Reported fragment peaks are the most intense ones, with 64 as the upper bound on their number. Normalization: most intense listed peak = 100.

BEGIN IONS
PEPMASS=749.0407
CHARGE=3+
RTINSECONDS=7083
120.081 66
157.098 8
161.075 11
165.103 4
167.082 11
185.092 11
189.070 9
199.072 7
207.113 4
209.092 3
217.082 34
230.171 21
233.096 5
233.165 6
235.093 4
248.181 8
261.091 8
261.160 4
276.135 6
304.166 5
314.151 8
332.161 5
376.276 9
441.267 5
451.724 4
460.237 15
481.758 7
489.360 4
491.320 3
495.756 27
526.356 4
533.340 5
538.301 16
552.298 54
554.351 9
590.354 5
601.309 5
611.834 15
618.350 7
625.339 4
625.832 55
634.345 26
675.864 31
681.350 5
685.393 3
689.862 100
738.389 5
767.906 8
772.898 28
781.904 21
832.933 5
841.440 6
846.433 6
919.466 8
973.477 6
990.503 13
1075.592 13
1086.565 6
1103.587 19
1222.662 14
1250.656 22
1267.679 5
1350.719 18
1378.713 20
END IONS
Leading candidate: (tmt)-FRC(cam)PEALFQPSFLGMES 0.99
Modifications: a TMT 6/10/11-plex tag on the N-terminus and carbamidomethylation on C3 | Molecular formula: C99[13C]4H154N23[15N]O28S2 | Calculated mass: 2244.0910 Da | Precursor mass error: +4.1 ppm | Intensity explained: 77% | Bond coverage: 9 of 16 | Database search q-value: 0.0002 | Precursor neutral mass: 2244.100 Da
Annotated peaks: 120.08 immonium F; 157.10 internal PS-CO; 161.08 internal GM-CO; 167.08 internal PS-H2O; 185.09 internal PS; 189.07 internal GM; 217.08 y(2)-H2O; 230.17 whole tag; 233.10 internal ME-CO; 233.17 internal LF-CO; 235.09 y(2); 261.09 internal ME; 261.16 internal LF; 276.14 internal FQ; 314.15 internal PSF-H2O; 332.16 internal PSF; 451.72 b(5)-NH3²⁺; 460.24 b(5)²⁺; 495.76 b(6)²⁺; 533.34 b(2); 552.30 b(7)²⁺; 625.83 b(8)²⁺; 681.35 b(9)-NH3²⁺; 689.86 b(9)²⁺; 738.39 b(10)²⁺; 772.90 b(11)-H2O²⁺; 781.90 b(11)²⁺; 846.43 b(12)-H2O²⁺; 919.47 b(5); 973.48 b(6)-NH3; 990.50 b(6); 1075.59 a(7); 1086.57 b(7)-NH3; 1103.59 b(7); 1222.66 a(8); 1250.66 b(8); 1350.72 a(9); 1378.71 b(9)

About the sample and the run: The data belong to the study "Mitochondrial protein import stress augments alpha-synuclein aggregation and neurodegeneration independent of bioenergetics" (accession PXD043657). Sampled organism(s): Mus musculus. Sample conditions: material: spinal cord, Triton X-100 insoluble fraction; extract: 0.5% Triton X-100 insoluble fraction. Digested with trypsin. Measured on Orbitrap Fusion Lumos.